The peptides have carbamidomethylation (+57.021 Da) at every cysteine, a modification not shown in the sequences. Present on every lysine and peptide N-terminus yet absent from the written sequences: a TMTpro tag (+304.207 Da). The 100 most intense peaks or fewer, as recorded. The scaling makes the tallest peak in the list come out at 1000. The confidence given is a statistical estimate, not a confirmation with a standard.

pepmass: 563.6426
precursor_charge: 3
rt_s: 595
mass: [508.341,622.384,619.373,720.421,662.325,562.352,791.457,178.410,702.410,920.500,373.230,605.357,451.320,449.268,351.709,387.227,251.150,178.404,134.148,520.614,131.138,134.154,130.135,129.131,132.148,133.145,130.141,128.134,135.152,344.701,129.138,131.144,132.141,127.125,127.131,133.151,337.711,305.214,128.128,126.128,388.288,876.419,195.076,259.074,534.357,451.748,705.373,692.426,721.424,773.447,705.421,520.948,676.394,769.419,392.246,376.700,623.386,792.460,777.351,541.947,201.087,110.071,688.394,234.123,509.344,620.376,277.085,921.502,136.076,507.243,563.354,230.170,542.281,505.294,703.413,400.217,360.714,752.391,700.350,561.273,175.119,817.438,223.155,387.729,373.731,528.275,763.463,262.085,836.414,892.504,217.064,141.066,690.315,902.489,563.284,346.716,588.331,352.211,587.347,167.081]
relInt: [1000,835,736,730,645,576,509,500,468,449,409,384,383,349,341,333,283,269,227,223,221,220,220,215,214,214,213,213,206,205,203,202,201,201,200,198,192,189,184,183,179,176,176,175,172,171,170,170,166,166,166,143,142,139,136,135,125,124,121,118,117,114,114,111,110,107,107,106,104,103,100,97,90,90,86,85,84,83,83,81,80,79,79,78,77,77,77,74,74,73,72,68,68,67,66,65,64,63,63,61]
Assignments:
| m/z | ion |
|---|---|
| 451.320 | y1 +K |
| 508.341 | y2 +G |
| 622.384 | y3 +N |
| 769.419 | y4 +M(ox) |
| 392.246 | b1 +S |
| 449.268 | b2 +G |
| 619.373 | b4 +LG |
| 720.421 | b5 +T |
| 791.457 | b6 +A |
| 920.500 | b7 +E |
| 605.357 | y3-17 |
| 705.421 | y4-64 |
| 752.391 | y4-17 |
| 376.700 | y4-17^2 |
| 702.410 | b5-18 |
| 773.447 | b6-18 |
| 902.489 | b7-18 |
| 534.357 | a3 |
| 692.426 | a5 |
| 763.463 | a6 |
| 892.504 | a7 |
| 201.087 | int. AE |
| 259.074 | int. EM(ox)-18 |
| 262.085 | int. M(ox)N |
| 277.085 | int. EM(ox) |
| 305.214 | cleaved tag |
| 126.128 | reporter ion |
| 127.125 | reporter ion |
| 127.131 | reporter ion |
| 128.128 | reporter ion |
| 128.134 | reporter ion |
| 129.131 | reporter ion |
| 129.138 | reporter ion |
| 130.135 | reporter ion |
| 130.141 | reporter ion |
| 131.138 | reporter ion |
| 131.144 | reporter ion |
| 132.141 | reporter ion |
| 132.148 | reporter ion |
| 133.145 | reporter ion |
| 133.151 | reporter ion |
| 134.148 | reporter ion |
| 134.154 | reporter ion |
| 135.152 | reporter ion |
| 509.344 | y2 isotope |
| 620.376 | b4 isotope |
| 623.386 | y3 isotope |
| 703.413 | b5-18 isotope |
| 721.424 | b5 isotope |
| 792.460 | b6 isotope |
| 921.502 | b7 isotope |
Rank 1: SGLGTAEM(ox)NGK
Confidence: very strong, 99%
Theoretical neutral mass: 1687.9060 Da
Protein match: Influenza virus NS1A-binding protein (IVNS1ABP, Q9Y6Y0)
Protein positions: 359-369
Observed mass: 1687.906 Da

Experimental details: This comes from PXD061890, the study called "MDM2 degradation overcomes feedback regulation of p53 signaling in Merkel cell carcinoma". The sample was prepared from Homo sapiens. Cells lysed in 8 M urea/EPPS, reduced (TCEP), alkylated (iodoacetamide), methanol-chloroform precipitated, trypsin digested, TMT labelled and fractionated; analysed on Orbitrap Fusion Lumos. enzyme=trypsin. MS instrument: Orbitrap Fusion Lumos | fragmentation: HCD.